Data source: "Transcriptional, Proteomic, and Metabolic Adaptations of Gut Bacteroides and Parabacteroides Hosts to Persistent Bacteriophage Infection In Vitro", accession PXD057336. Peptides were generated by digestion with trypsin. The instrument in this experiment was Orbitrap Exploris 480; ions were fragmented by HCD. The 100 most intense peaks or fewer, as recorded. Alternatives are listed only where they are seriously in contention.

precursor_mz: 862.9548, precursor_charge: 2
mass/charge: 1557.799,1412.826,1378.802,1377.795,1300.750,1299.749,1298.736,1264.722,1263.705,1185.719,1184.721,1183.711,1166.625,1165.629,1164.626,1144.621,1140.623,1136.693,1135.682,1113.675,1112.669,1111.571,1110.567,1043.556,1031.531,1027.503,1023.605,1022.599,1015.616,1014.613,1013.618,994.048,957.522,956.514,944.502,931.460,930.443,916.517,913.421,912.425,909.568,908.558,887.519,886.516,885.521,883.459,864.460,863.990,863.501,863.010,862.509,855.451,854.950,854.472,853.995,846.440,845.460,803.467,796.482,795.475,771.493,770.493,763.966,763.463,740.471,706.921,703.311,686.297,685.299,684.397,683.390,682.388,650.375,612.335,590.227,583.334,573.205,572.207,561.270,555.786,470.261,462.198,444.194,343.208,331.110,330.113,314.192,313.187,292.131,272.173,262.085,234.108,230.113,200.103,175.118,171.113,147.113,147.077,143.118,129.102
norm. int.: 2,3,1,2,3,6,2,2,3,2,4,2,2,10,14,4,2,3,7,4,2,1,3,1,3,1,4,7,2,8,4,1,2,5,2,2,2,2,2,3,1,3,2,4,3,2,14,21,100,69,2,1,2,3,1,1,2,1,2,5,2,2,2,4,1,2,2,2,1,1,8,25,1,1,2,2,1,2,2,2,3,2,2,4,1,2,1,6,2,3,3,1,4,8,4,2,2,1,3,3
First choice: EAM(ox)NQLNLIPEIAPR - 99%
Mods: oxidation on M3
Molecular formula: C74H125N21O24S
Monoisotopic mass: 1723.8927 Da
Intensity explained: 20%
Observed mass: 1723.895 Da
Residues the ladder does not order: E1-M3, N4-Q5, P10-I12
Ions assigned: 175.118: y1 | 272.173: y2 | 330.113: b3-H2O | 343.208: y3 | 572.207: b5-H2O | 573.205: b5-H2O M+1 | 590.227: b5 | 682.388: y6 | 683.390: y6 M+1 | 684.397: y6 M+2 | 685.299: b6-H2O | 703.311: b6 | 795.475: y7 | 796.482: y7 M+1 | 908.558: y8 | 909.568: y8 M+1 | 912.425: b8-H2O | 913.421: b8-H2O M+1 | 930.443: b8 | 1022.599: y9 | 1023.605: y9 M+1 | 1135.682: y10 | 1136.693: y10 M+1 | 1377.795: y12 | 1378.802: y12 M+1
Looks chimeric with: AQLLDAVKDANAIIIR, charge 2, m/z 862.51; its peaks: 200.103: b2 | 313.187: b3 | 612.335: b6 | 770.493: y7 | 885.521: y8 | 1013.618: y9 | 1183.711: y11